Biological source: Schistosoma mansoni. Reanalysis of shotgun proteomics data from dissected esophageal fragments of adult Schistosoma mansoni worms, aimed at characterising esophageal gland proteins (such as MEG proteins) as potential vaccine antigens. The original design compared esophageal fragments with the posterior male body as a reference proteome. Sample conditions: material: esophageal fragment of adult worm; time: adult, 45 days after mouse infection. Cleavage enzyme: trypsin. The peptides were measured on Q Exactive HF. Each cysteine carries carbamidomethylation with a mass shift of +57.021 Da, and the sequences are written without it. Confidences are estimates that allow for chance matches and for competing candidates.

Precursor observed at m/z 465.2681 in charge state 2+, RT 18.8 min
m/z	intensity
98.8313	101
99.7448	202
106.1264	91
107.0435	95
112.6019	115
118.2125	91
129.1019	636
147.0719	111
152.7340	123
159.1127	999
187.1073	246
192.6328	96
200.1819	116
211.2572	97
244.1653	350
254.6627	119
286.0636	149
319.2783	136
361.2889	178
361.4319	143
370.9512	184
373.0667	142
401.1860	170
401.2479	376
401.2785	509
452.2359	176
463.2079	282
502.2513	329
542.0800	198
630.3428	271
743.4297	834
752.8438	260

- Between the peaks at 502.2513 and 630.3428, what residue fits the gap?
  With a residue mass of 128.0950, lysine (K) matches the gap of 128.0915.

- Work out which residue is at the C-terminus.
  That is lysine (K).

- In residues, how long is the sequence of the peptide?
  Residues: 8.

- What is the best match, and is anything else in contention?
  SVIKEEPK
Estimated confidence: 0.98

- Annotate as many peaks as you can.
  m/z 129.1019: y1-H2O
m/z 159.1127: a2
m/z 187.1073: b2
m/z 244.1653: y2
m/z 502.2513: y4
m/z 630.3428: y5
m/z 743.4297: y6

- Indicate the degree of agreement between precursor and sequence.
  The expected m/z is 465.2687, making the error -1.4 ppm.

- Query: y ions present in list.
  y2, y4, y5 and y6.

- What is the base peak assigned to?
  The signal at m/z 159.1127 is annotated a2: the first 2 residues (SV), charge 1+, minus CO.

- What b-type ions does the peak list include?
  b2.